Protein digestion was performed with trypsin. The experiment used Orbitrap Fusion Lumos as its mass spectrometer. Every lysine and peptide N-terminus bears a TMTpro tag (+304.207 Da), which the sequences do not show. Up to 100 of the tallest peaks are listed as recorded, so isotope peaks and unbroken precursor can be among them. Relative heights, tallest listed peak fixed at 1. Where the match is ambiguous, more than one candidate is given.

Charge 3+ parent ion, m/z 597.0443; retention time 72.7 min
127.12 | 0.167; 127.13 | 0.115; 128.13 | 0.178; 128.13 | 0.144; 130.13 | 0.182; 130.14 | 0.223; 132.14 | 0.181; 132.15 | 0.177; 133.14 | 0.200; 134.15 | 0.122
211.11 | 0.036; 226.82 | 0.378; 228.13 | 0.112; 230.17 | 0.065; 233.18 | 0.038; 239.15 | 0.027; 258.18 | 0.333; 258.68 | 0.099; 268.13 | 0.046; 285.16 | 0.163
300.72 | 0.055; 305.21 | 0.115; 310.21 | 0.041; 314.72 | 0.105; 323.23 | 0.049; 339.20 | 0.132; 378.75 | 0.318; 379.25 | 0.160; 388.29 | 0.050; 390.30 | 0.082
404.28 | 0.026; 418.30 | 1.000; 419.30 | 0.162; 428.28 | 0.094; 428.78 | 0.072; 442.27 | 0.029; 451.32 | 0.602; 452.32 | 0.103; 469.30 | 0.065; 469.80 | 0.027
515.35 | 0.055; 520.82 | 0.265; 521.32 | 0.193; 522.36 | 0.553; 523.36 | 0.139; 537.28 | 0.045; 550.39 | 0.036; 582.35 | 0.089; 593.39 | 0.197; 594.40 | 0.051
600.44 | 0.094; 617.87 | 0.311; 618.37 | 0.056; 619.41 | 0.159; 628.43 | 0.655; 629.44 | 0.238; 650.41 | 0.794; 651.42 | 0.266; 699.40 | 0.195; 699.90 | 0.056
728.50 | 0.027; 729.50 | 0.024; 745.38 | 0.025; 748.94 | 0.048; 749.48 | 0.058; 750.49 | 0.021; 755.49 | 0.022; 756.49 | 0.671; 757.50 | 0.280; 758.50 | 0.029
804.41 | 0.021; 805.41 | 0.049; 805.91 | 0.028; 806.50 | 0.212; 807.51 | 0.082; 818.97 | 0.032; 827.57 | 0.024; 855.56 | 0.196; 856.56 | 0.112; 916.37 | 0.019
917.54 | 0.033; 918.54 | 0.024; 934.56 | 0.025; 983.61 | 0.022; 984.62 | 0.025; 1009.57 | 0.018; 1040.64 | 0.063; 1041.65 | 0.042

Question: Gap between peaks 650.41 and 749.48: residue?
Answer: For a gap of 99.07, the match is valine (V), with residue mass 99.07.

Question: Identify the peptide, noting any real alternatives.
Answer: LPIQVQGVGAAK
Confidence: confident, 99%
Alternative assignments: none

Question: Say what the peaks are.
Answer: 418.30 -> b1, 650.41 -> y4, 756.49 -> b4, 628.43 -> b3, 451.32 -> y1, 522.36 -> y2, 757.50 -> b4 iso1, 651.42 -> y4 iso1, 629.44 -> b3 iso1, 130.14 -> reporter, 806.50 -> y6, 133.14 -> reporter, 593.39 -> y3, 855.56 -> b5, 130.13 -> reporter, 132.14 -> reporter, 128.13 -> reporter, 132.15 -> reporter, 127.12 -> reporter, 285.16 -> int. VQG, 419.30 -> b1 iso1, 128.13 -> reporter, 523.36 -> y2 iso1, 339.20 -> int. PIQ, 134.15 -> reporter, 305.21 -> intact tag, 127.13 -> reporter, 856.56 -> b5 iso1, 228.13 -> int. QV, 452.32 -> y1 iso1, 600.44 -> a3, 390.30 -> a1, 807.51 -> y6 iso1, 1040.64 -> b7, 749.48 -> y5, 515.35 -> b2, 594.40 -> y3 iso1, 1041.65 -> b7 iso1, 917.54 -> y7-NH3, 758.50 -> b4 iso2, 728.50 -> a4, 934.56 -> y7, 984.62 -> b6 iso1, 918.54 -> y7-NH3 iso1, 827.57 -> a5, 729.50 -> a4 iso1, 983.61 -> b6, 750.49 -> y5 iso1

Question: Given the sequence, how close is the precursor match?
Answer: The expected m/z is 597.0446, making the error -0.4 ppm.